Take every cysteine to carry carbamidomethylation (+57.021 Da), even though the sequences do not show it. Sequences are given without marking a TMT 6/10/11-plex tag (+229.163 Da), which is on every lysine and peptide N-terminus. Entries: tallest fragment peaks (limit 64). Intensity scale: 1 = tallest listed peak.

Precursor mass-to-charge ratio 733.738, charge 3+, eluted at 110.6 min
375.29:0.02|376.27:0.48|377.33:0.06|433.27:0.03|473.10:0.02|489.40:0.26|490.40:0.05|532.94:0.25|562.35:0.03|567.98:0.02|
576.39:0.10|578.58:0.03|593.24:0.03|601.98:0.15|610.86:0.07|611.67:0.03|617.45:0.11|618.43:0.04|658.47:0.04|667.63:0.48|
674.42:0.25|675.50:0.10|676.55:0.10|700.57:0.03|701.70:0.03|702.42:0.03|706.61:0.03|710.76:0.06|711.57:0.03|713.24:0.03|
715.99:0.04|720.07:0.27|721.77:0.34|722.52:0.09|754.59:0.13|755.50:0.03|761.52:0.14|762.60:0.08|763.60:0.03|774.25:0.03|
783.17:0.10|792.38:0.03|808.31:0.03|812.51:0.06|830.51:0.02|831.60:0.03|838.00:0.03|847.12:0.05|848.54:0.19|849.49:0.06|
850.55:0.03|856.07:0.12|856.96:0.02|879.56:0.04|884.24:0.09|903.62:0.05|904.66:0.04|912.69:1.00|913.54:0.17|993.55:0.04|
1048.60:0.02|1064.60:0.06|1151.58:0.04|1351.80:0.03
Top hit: YSLQSANASSLSSGQLK
Estimated probability: 99%
Chemical formula: C89[13C]8H161N23[15N]2O32
Matched intensity: 71%
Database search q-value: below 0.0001
Protein's organism: Homo sapiens
Precursor neutral mass: 2198.192 Da
Residues whose order the peaks leave open: Y1-A6, S10-L11
Identified fragments:
376.27: y1
489.40: y2
617.45: y3
674.42: y4
761.52: y5
848.54: y6
1048.60: y8
879.56: b6
993.55: b7
1064.60: b8
532.94: b8++
1151.58: b9
576.39: b9++
1351.80: b11
720.07: b12++
856.07: b15++
912.69: b16++
830.51: y6-H2O
831.60: y6-NH3
610.86: b10-H2O++
667.63: b11-H2O++
754.59: b13-H2O++
783.17: b14-H2O++
377.33: y1 isotope
490.40: y2 isotope
618.43: y3 isotope
675.50: y4 isotope
762.60: y5 isotope
849.49: y6 isotope

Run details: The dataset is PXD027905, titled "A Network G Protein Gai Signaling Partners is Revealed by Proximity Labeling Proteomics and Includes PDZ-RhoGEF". Derived from Homo sapiens. Digestion enzyme: trypsin. Fragmentation: CID; instrument: Orbitrap Fusion. Fragments were measured at unit resolution, so match them within 0.5 m/z.